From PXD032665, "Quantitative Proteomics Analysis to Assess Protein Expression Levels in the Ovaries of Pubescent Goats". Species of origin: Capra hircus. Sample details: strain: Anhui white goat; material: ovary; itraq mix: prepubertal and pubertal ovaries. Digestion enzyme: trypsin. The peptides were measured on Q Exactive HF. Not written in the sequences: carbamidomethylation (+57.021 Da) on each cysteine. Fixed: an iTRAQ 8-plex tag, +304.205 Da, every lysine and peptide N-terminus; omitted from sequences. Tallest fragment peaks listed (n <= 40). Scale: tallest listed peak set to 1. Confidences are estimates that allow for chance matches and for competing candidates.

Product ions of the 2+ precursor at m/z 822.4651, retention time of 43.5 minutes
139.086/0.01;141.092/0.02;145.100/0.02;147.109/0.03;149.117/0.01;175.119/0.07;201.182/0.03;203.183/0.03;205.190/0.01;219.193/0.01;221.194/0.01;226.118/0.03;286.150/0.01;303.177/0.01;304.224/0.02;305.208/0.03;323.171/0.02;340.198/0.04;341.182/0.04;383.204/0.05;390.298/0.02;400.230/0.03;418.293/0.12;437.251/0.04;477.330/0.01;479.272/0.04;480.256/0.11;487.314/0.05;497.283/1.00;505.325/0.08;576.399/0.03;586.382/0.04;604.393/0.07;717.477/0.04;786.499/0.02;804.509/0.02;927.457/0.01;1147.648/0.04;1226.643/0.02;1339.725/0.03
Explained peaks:
175.119	y1
303.177	y2
400.230	y3
497.283	y4
927.457	y8
1226.643	y11
418.293	b1
505.325	b2
604.393	b3
717.477	b4
804.509	b5
1147.648	b8
286.150	y2-NH3
383.204	y3-NH3
479.272	y4-H2O
480.256	y4-NH3
487.314	b2-H2O
586.382	b3-H2O
786.499	b5-H2O
390.298	a1
477.330	a2
576.399	a3
226.118	internal PQ
323.171	internal PPQ
Best candidate: LSVISVEDPPQR (confidence 99%)
Mods: only the fixed ones
Formula: C65[13C]7H122N19[15N]O23
Monoisotopic mass: 1642.9197 Da
Bonds covered: 9 of 11
Taxon: Capra hircus